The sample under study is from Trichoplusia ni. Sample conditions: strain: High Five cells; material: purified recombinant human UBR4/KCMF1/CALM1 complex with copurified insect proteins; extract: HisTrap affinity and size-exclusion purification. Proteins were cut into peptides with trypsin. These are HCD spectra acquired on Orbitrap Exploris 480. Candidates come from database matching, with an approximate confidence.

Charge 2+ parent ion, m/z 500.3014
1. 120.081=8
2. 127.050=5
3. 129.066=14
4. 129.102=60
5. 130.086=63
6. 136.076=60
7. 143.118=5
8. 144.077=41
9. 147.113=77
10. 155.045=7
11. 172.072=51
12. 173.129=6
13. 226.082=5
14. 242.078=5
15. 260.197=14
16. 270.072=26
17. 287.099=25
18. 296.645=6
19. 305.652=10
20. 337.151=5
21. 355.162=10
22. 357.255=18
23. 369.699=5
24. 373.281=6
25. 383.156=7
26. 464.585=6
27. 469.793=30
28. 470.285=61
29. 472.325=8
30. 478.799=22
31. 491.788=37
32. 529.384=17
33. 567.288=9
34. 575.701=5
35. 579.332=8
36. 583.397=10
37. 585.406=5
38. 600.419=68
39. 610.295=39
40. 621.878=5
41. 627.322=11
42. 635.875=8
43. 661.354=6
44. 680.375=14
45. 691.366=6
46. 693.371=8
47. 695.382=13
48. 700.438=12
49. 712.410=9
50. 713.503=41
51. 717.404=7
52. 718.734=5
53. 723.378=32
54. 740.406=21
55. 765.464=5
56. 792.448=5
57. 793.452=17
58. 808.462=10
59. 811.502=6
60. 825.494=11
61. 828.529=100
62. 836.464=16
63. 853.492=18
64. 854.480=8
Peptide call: (+43.01)-QDLARLLK (70%); another sequence or form (30%)
Annotation: y7 828.529; y1 147.113; y5 600.419; y1-NH3 130.086; y1-H2O 129.102; b1 172.072; y6 713.503; a1 144.077; b5-NH3 610.295; p-NH3^2 491.788; b6-NH3 723.378; b2-NH3 270.072; b2 287.099; b6 740.406; b7 853.492; y6^2 357.255; y4 529.384; b7-NH3 836.464; y2 260.197; b5 627.322; a7 825.494; y5-NH3 583.397; b5-NH3^2 305.652; a6 712.410; b3-NH3 383.156; y7-NH3 811.502; y3 373.281